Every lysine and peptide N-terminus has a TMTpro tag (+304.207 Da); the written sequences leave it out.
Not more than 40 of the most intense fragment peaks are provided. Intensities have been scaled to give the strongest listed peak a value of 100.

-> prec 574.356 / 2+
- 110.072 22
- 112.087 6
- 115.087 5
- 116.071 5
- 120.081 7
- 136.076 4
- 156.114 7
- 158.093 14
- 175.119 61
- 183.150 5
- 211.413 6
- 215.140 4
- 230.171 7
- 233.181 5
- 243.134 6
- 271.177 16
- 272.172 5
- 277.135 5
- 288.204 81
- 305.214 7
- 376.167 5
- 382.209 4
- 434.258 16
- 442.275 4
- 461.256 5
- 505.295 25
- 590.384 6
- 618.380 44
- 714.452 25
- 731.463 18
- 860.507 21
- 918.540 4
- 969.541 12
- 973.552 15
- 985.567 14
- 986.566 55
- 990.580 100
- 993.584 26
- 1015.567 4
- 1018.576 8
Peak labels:
- y2, 288.204
- y1, 175.119
- b3, 618.380
- b2, 505.295
- y6, 714.452
- b5, 860.507
- b4, 731.463
- y2-NH3, 271.177
- b1, 434.258
- y1-NH3, 158.093
- intact tag, 305.214
- int IE, 243.134
- imm(R-NH3), 112.087
- a3, 590.384
- int IE-CO, 215.140
Ranked matches:
1. EAIIELR (confident)
Mods: only the fixed ones | Explained intensity: 51% | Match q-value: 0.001 | Protein: RalA-binding protein 1 (Ralbp1, Q62172) | Protein positions: 582-588 | Order taken from the database: none

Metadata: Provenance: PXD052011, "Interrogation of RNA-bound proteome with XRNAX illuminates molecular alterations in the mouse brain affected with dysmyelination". The sample comes from Mus musculus. Trizol phase separation; XRNAX interphase extraction after 254 nm UV crosslinking, silica purification, RNase A; trypsin digestion, on-column TMT labelling, high-pH fractionation; nano-LC PepMap C18, Q Exactive HF-X, HCD, data-dependent acquisition. Experimental condition: material: whole brain. Digestion of the proteins employed trypsin. Instrument used: Q Exactive HF-X. Fragmentation used: HCD.